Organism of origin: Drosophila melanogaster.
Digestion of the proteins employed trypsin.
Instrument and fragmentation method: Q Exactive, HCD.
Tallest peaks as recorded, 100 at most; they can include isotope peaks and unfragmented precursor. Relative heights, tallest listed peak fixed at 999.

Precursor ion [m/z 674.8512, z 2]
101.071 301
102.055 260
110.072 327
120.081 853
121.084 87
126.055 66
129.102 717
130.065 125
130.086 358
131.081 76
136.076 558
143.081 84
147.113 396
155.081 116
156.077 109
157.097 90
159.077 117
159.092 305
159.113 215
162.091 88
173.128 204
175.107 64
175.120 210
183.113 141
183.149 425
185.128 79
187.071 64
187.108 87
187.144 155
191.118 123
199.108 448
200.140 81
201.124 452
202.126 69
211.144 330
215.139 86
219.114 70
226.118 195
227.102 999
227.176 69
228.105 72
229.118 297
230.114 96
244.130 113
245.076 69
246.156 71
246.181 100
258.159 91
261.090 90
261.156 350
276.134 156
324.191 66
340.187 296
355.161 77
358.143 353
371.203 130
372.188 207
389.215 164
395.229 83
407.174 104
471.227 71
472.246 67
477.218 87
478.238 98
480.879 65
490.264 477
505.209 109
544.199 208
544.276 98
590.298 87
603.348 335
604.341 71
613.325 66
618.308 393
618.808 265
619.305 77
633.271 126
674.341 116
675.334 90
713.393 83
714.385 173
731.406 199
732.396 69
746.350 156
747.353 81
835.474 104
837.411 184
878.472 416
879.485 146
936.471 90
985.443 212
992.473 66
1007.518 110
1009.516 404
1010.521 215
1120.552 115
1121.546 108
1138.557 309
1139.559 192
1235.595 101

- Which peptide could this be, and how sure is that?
  LPEMFQLTQNK, high

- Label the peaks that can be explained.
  {"101.071": "Q immonium", "102.055": "E immonium", "120.081": "F immonium", "121.084": "F immonium 13C", "129.102": "y1-H2O", "130.086": "y1-NH3", "147.113": "y1", "183.149": "a2", "211.144": "b2", "244.130": "y2-NH3", "261.156": "y2", "340.187": "b3", "358.143": "internal-PEM", "371.203": "y3-H2O", "372.188": "y3-NH3", "389.215": "y3", "407.174": "internal-MFQ", "471.227": "b4", "490.264": "y4", "505.209": "internal-PEMF", "603.348": "y5", "633.271": "internal-PEMFQ", "713.393": "y6-H2O", "714.385": "y6-NH3", "731.406": "y6", "746.350": "b6", "747.353": "b6 13C", "878.472": "y7", "1009.516": "y8", "1010.521": "y8 13C", "1120.552": "y9-H2O", "1121.546": "y9-H2O 13C", "1138.557": "y9", "1139.559": "y9 13C"}

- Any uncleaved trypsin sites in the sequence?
  No missed cleavages.